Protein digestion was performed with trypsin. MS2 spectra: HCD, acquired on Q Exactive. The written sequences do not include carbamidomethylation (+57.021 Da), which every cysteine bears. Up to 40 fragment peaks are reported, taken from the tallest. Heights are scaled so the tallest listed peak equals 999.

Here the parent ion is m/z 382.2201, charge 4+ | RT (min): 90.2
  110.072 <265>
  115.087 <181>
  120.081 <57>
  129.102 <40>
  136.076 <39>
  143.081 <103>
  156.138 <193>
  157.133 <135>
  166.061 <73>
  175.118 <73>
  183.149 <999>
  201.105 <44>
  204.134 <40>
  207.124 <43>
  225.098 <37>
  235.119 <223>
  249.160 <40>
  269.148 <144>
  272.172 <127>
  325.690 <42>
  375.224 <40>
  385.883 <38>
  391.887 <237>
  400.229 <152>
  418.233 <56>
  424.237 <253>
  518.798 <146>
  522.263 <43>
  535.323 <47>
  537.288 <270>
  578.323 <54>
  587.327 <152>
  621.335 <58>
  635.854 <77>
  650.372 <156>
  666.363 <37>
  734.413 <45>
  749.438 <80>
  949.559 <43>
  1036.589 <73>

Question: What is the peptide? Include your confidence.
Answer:
1) AALPHSSIVLHQPR | 99%

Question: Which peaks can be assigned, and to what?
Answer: 175.12 y1, 272.17 y2, 400.23 y3, 537.29 y4, 269.15 y4++, 650.37 y5, 325.69 y5++, 749.44 y6, 375.22 y6++, 949.56 y8, 1036.59 y9, 518.80 y9++, 587.33 y10++, 391.89 y10+++, 635.85 y11++, 424.24 y11+++, 143.08 b2, 578.32 y10-H2O++, 115.09 a2, 207.12 internal-PH-CO, 225.10 internal-HS, 235.12 internal-PH, 522.26 internal-PHSSI, 621.34 internal-PHSSIV, 110.07 imm(H)

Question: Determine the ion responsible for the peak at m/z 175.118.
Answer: m/z 175.118, ion y1, the last residue (R), charge 1+.

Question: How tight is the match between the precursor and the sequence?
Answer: Calculation gives m/z 382.2204, hence an error of -0.8 ppm.

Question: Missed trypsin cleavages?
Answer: None present.

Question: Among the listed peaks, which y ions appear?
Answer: y1, y2, y3, y4, y5, y6, y8, y9, y10 and y11.